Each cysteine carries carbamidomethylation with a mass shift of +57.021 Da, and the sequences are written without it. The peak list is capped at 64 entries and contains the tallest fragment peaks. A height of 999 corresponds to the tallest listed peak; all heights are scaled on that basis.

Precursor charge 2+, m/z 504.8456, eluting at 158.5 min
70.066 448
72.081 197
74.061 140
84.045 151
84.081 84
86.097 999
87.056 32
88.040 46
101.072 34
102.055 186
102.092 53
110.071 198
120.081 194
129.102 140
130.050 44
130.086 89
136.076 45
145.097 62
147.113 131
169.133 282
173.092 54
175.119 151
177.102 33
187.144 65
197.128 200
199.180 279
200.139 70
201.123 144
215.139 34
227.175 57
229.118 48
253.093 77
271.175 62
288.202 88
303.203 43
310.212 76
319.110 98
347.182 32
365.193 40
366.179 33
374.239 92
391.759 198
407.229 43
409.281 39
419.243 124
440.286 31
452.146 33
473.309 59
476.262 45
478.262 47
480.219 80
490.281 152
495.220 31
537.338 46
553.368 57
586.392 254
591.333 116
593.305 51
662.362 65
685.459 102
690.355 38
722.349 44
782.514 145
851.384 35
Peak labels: 86.097 is Imm-L/I, 70.066 is Imm-P, 169.133 is int(PV-28), 199.180 is a2, 586.392 is y6, 197.128 is int(PV), 391.759 is y8^2, 72.081 is Imm-V, 782.514 is y8, 129.102 is y1-18, 147.113 is y1, 685.459 is y7, 374.239 is y4, 130.086 is y1-17, 84.081 is Imm-K-17, 310.212 is int(LPV), 473.309 is y5, 227.175 is b2, 537.338 is int(PVLVAG), 303.203 is y3, 409.281 is int(PVLV)
Call: LLPVLVAGVK, high, 99%
Error: +2.3 ppm; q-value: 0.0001; Protein: Importin-4 isoform X1 (ipo4, A0AC58IRC5); Position in protein: 920-929; Taxon: Danio rerio

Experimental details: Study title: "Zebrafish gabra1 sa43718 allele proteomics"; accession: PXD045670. Organism of origin: Danio rerio. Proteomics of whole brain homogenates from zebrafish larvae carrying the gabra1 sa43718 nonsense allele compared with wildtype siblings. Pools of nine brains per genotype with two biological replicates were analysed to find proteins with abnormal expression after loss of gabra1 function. Digestion of the proteins employed trypsin. Data were collected on Q Exactive.